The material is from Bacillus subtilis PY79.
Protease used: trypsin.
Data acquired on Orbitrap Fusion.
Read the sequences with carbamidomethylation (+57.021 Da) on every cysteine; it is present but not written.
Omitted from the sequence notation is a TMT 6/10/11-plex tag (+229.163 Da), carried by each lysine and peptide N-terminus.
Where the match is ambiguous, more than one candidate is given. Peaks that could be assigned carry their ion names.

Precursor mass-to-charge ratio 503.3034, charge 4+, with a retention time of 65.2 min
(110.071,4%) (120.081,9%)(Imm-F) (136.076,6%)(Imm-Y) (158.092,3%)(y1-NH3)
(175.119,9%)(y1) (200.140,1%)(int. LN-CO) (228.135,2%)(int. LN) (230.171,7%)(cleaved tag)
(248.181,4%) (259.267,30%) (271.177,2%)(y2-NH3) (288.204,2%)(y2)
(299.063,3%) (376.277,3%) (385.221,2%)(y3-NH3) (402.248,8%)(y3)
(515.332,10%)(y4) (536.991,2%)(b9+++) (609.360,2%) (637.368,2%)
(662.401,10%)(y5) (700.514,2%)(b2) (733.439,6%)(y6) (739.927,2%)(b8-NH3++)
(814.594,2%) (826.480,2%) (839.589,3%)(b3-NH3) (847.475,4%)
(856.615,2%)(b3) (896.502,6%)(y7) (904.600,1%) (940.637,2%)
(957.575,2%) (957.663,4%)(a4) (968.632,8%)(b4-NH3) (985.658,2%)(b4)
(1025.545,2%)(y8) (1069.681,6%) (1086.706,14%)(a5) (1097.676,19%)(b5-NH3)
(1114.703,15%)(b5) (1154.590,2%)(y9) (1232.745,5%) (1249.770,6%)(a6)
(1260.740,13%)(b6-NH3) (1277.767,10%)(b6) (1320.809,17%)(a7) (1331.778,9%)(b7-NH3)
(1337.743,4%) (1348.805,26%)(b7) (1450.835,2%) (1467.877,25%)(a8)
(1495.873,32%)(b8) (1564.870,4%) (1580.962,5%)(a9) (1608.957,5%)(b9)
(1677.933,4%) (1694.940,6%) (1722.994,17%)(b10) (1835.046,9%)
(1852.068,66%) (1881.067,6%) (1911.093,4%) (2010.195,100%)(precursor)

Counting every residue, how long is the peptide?
The peptide is 12 residues long.

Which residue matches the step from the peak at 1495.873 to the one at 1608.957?
The match is leucine or isoleucine (L/I): gap 113.084, residue mass 113.084.

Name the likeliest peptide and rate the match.
1. LKREEYAFLNLR (secure)